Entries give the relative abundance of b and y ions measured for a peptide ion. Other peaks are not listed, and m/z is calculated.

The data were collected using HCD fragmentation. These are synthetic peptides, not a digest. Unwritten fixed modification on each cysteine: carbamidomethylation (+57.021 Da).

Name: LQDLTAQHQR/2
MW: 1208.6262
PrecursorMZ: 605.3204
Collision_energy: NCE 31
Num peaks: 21
175.119 9 y1
242.150 31 b2
303.178 14 y2
320.170 1 y5++
357.177 42 b3
370.694 4 y6++
427.236 8 y7++
440.236 17 y3
470.261 3 b4
484.749 13 y8++
548.778 20 y9++
568.295 17 y4
571.309 2 b5
639.332 36 y5
642.346 1 b6
740.380 58 y6
853.464 29 y7
907.463 3 b8
968.491 100 y8
1035.522 2 b9
1096.549 4 y9

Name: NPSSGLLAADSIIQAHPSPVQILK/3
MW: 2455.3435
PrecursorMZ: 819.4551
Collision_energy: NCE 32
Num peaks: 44
147.113 18 y1
212.103 49 b2
260.197 25 y2
299.135 11 b3
373.281 11 y3
386.167 4 b4
441.276 1 y8++
443.188 10 b5
501.340 8 y4
509.806 5 y9++
545.324 1 y10++
556.273 20 b6
609.354 5 y11++
665.896 13 y12++
669.357 12 b7
697.461 18 y6
722.438 4 y13++
740.394 6 b8
765.954 18 y14++
784.493 9 y7
811.431 2 b9
823.467 17 y15++
858.986 41 y16++
880.452 2 b18++
881.545 100 y8
894.504 60 y17++
926.458 2 b10
951.046 43 y18++
1007.588 7 y19++
1013.490 3 b11
1018.604 34 y9
1036.099 15 y20++
1042.542 1 b21++
1079.615 14 y21++
1089.641 21 y10
1123.131 6 y22++
1126.574 1 b12
1217.700 18 y11
1330.784 21 y12
1443.868 4 y13
1530.900 5 y14
1645.927 5 y15
1716.964 4 y16
1788.001 4 y17

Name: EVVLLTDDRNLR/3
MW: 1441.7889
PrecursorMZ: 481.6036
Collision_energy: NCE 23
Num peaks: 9
229.118 9 b2
328.187 2 b3
337.191 7 y5++
394.704 4 y6++
445.228 50 y7++
501.770 100 y8++
558.312 89 y9++
607.846 71 y10++
657.380 2 y11++

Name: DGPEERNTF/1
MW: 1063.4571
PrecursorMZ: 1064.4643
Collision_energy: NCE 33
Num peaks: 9
399.151 2 b4
528.194 2 b5
537.278 8 y4
666.321 16 y5
684.295 4 b6
798.338 2 b7
892.416 2 y7
899.385 2 b8
949.437 100 y8

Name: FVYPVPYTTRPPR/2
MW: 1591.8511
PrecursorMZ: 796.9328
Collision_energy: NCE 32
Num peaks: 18
175.119 21 y1
247.144 59 b2
272.172 7 y2
369.224 28 y3
410.207 15 b3
494.272 64 y8++
507.260 14 b4
543.806 2 y9++
592.333 100 y10++
673.864 81 y11++
723.399 7 y12++
727.421 3 y6
890.484 2 y7
987.537 69 y8
1086.605 8 y9
1183.658 40 y10
1224.641 11 b10
1346.722 3 y11

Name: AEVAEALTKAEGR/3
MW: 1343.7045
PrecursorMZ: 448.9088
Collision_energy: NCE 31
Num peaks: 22
175.119 10 y1
201.087 88 b2
232.140 15 y2
280.661 3 y5++
300.155 18 b3
331.185 8 y6++
361.183 7 y3
371.193 10 b4
387.727 11 y7++
423.246 41 y8++
432.220 30 y4
487.767 35 y9++
523.285 100 y10++
557.293 2 b11++
560.315 28 y5
572.820 72 y11++
637.341 7 y12++
661.363 56 y6
774.447 24 y7
845.484 21 y8
974.527 12 y9
1045.564 5 y10

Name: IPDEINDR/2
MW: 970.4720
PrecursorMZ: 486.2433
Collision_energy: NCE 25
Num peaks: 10
175.119 73 y1
211.144 6 b2
381.175 34 y6++
404.189 2 y3
429.701 100 y7++
455.214 1 b4
517.273 3 y4
646.315 11 y5
761.342 18 y6
858.395 10 y7

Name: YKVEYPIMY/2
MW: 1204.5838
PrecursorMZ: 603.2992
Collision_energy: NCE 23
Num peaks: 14
182.081 45 y1
292.166 4 b2
313.122 65 y2
390.700 16 b6++
447.242 7 b7++
512.762 17 b8++
520.277 10 b4
523.258 33 y4
683.340 32 b5
686.322 11 y5
780.393 5 b6
893.477 100 b7
914.433 2 y7
1024.517 50 b8

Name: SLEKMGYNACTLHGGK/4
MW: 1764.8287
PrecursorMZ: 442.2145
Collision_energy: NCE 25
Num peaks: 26
147.113 10 y1
199.611 4 y4++
201.123 65 b2
256.153 4 y5++
261.156 24 y3
281.810 2 y8+++
306.677 4 y6++
386.692 35 y7++
398.215 24 y4
422.211 45 y8++
458.261 4 b4
479.232 39 y9++
479.564 35 y13+++
511.299 8 y5
522.578 100 y14+++
560.273 37 y15+++
560.764 12 y10++
589.275 39 y11++
612.346 39 y6
646.323 16 b6
654.795 73 y12++
718.842 6 y13++
772.377 37 y7
783.364 4 y14++
809.386 6 b7
843.414 4 y8